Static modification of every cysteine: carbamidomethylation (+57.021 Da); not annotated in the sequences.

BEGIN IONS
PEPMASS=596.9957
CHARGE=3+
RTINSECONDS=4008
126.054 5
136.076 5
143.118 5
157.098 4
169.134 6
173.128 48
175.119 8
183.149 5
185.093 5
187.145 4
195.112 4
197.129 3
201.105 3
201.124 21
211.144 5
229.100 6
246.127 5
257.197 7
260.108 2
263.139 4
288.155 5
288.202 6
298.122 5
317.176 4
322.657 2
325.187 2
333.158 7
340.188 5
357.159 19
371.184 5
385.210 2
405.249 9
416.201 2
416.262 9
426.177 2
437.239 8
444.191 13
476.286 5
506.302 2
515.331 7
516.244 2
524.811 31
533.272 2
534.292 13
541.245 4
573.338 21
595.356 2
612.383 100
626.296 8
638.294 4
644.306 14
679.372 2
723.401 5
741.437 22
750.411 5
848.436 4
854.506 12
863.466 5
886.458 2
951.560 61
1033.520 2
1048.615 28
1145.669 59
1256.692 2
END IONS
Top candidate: TVSPMQPPPLEPVQLR
Est. probability: 99%
Molecular formula: C80H133N21O23S; Monoisotopic mass: 1787.9604 Da; Share of listed intensity explained: 83%; Bonds covered: 13 of 15; From protein: TLDc domain-containing protein (SMACR_03491, A0A8S8ZKI1)
Peak assignments:
| m/z | ion |
|---|---|
| 175.12 | y1 |
| 288.20 | y2 |
| 416.26 | y3 |
| 515.33 | y4 |
| 612.38 | y5 |
| 854.51 | y7 |
| 951.56 | y8 |
| 476.29 | y8++ |
| 1048.62 | y9 |
| 524.81 | y9++ |
| 1145.67 | y10 |
| 573.34 | y10++ |
| 201.12 | b2 |
| 288.16 | b3 |
| 385.21 | b4 |
| 516.24 | b5 |
| 644.31 | b6 |
| 595.36 | y5-NH3 |
| 1256.69 | y11-NH3 |
| 626.30 | b6-H2O |
| 173.13 | a2 |
| 157.10 | int(SP-CO) |
| 169.13 | int(PV-CO) |
| 183.15 | int(PL-CO) |
| 185.09 | int(SP) |
| 195.11 | int(PP) |
| 197.13 | int(PV) |
| 201.11 | int(PM-CO) |
| 211.14 | int(PL) |
| 229.10 | int(PM) |
| 260.11 | int(MQ) |
| 325.19 | int(PVQ) |
| 340.19 | int(PLE) |
| 357.16 | int(PMQ) |
| 405.25 | int(PPPL) |
| 437.24 | int(PPLE) |
| 444.19 | int(SPMQ) |
| 534.29 | int(PPPLE) |

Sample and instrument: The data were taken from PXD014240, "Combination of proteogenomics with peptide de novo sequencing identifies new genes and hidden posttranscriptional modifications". The sample was prepared from Sordaria macrospora. The sample: strain: R19027 (wild type); genotype: wild type; genome: PRJNA391581; material: mycelium; time: 7 days; medium: BMM liquid medium; method: trypsin digestion, pH 8. The sample was digested using trypsin.